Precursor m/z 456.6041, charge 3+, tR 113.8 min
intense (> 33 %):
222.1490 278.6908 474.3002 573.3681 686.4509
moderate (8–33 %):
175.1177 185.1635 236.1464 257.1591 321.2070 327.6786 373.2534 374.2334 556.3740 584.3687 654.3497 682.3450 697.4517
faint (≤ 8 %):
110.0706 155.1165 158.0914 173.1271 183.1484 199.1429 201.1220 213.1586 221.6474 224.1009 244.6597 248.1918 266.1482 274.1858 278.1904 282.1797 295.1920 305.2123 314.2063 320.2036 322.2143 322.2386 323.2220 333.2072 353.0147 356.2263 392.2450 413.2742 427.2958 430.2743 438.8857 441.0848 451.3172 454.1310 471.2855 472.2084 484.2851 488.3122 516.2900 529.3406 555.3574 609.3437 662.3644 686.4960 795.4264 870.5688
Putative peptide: [TMTpro]-S[Phospho]PILVTVVR (98%)
Molecular formula: C53[13C]7H108N13[15N]2O18P | Matched intensity: 49% | Cleavages seen: 7 of 8 | Precursor neutral mass: 1366.790 Da | Order taken from the database: P2-I3
Annotation: y4+ (474.30) | y5+ (573.37) | y6+ (686.45) | b3-H3PO4+ (584.37) | b3+ (682.35) | int. LV-CO (185.16) | y1+ (175.12) | a3+ (654.35) | b4-H3PO4+ (697.45) | y3+ (373.25) | y2-NH3+ (257.16) | y2+ (274.19) | b4+ (795.43) | cleaved tag (305.21) | b2-H3PO4+ (471.29) | int. VT (201.12) | int. VT-CO (173.13) | y5-H2O+ (555.36) | int. LV (213.16) | y3-NH3+ (356.23) | y1-NH3+ (158.09) | int. LVT (314.21) | int. VV (199.14) | int. LVTV (413.27) | b1+ (472.21)

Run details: For digestion, trypsin was used. The fragmentation method was HCD.